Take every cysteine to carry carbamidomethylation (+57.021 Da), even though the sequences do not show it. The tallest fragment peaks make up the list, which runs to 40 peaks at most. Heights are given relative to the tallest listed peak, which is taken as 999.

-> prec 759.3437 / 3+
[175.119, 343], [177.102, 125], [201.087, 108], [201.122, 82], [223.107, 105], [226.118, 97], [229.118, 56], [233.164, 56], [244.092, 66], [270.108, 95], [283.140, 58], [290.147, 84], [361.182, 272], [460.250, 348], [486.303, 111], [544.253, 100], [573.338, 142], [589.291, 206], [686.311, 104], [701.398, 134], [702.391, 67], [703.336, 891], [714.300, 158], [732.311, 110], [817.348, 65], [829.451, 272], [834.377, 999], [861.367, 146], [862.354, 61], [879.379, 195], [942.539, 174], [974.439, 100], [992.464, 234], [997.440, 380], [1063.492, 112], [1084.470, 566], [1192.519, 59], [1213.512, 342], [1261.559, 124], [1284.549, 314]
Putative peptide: GFGGPQGMFIAESYMNEVADR, probability 0.99
Formula: C99H146N26O32S2; Precursor error: +2.4 ppm; Matched intensity: 84%; Backbone bonds with an ion: 14 of 20; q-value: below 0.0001; Protein: xanthine dehydrogenase (SMACR_04084, A0A8S8ZLZ7); Residues: 939-959; Protein's organism: Sordaria macrospora; Order taken from the database: G1-Q6, G7-M8
Peak identities: [(175.119, "y1"), (177.102, "a2"), (201.087, "int(AE)"), (201.122, "int(EV-CO)"), (226.118, "int(PQ)"), (229.118, "int(EV)"), (244.092, "int(NE)"), (283.140, "int(GPQ)"), (290.147, "y2"), (361.182, "y3"), (460.250, "y4"), (544.253, "b6"), (589.291, "y5"), (686.311, "y6-NH3"), (703.336, "y6"), (714.300, "b8-H2O"), (732.311, "b8"), (817.348, "y7-NH3"), (834.377, "y7"), (861.367, "b9-H2O"), (862.354, "b9-NH3"), (879.379, "b9"), (992.464, "b10"), (997.440, "y8"), (1063.492, "b11"), (1084.470, "y9"), (1213.512, "y10"), (1261.559, "b13-H2O"), (1284.549, "y11")]

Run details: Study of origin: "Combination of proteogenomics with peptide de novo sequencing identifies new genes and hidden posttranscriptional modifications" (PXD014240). The sample was taken from Sordaria macrospora. Experimental condition: strain: R19027 (wild type); genotype: wild type; genome: PRJNA391581; material: mycelium; time: 7 days; medium: BMM liquid medium; method: trypsin digestion, pH 8. The protein sample was treated with trypsin for digestion.